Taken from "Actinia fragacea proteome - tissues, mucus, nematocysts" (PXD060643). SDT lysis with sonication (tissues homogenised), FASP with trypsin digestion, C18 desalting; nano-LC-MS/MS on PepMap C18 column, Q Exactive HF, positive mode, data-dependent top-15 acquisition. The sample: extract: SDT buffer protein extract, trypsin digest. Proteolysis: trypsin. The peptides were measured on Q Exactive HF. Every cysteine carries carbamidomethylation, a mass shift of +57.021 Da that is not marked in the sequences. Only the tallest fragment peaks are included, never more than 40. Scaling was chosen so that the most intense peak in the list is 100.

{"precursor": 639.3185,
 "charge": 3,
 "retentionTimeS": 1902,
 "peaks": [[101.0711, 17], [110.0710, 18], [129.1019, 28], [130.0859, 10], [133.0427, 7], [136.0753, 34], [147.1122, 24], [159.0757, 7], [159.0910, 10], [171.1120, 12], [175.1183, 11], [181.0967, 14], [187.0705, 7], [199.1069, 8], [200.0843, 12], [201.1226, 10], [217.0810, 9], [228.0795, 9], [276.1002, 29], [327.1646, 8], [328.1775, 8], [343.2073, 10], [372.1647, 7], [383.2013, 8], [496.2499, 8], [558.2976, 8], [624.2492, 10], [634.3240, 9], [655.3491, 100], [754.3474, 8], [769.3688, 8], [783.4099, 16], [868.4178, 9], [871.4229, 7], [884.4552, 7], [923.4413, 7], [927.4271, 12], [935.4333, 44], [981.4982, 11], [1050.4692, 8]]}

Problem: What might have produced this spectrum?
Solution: TPLHGGAWDPTQPNTPAR (0.99)

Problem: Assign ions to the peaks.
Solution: y6 = 655.35, b9 = 935.43, immonium H = 110.07, immonium Q = 101.07, y7 = 783.41, b2-H2O = 181.10, a2 = 171.11, y1 = 175.12, y9 = 981.50, y3 = 343.21, immonium W = 159.09, b7 = 634.32, b2 = 199.11, y6++ = 328.18, y7-H2O++ = 383.20, int(PTQ) = 327.16, y5 = 558.30, int(GGAW) = 372.16, y8 = 884.46, b17++ = 871.42

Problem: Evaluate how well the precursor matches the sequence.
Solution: Since the calculated m/z is 639.3185, the error works out to 0.0 ppm.

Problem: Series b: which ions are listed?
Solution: b2, b7, b9 and b17.

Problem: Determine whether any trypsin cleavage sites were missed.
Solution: Zero missed sites.